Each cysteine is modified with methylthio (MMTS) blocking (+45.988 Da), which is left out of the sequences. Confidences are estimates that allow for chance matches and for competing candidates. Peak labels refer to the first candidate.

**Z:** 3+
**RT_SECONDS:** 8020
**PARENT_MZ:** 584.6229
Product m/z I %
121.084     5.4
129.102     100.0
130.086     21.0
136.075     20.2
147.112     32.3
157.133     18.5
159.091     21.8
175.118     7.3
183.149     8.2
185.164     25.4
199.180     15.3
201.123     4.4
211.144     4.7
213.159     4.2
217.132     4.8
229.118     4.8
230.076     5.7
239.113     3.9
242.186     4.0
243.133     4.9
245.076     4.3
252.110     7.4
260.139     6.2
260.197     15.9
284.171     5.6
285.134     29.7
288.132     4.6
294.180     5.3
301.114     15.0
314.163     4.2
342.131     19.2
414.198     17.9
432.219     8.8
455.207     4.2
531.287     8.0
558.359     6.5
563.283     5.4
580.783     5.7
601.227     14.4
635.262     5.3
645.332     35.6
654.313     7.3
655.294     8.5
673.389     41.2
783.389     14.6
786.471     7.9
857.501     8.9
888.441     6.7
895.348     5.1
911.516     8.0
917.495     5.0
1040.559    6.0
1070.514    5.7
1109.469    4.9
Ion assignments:
y1+ +K: 147.112
y2+ +L: 260.197
y5+ +NAI: 558.359
y6+ +D: 673.389
y7+ +I: 786.471
y8+ +A: 857.501
b7+: 895.348
y1-H2O+: 129.102
y1-NH3+: 130.086
y2-H2O+: 242.186
b5-H2O+: 601.227
b5-H2O++: 301.114
int. AIDN: 414.198
Putative peptide: EMKDDFEAIDNAILK
ID confidence: 90%
Modifications: none | Monoisotopic mass: 1750.8448 Da | Error: +1.2 ppm | Bond coverage: 6 of 14 | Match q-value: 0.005 | Source protein: Protein FMP27, mitochondrial (FMP27, Q06179)

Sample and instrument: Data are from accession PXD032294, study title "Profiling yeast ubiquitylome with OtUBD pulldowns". Organism of origin: Saccharomyces cerevisiae. Recorded for this sample: material: whole cell lysate, affinity pulldown eluate; medium: YPD; time: mid-exponential phase. Proteins were digested with trypsin. The instrument used was Q Exactive.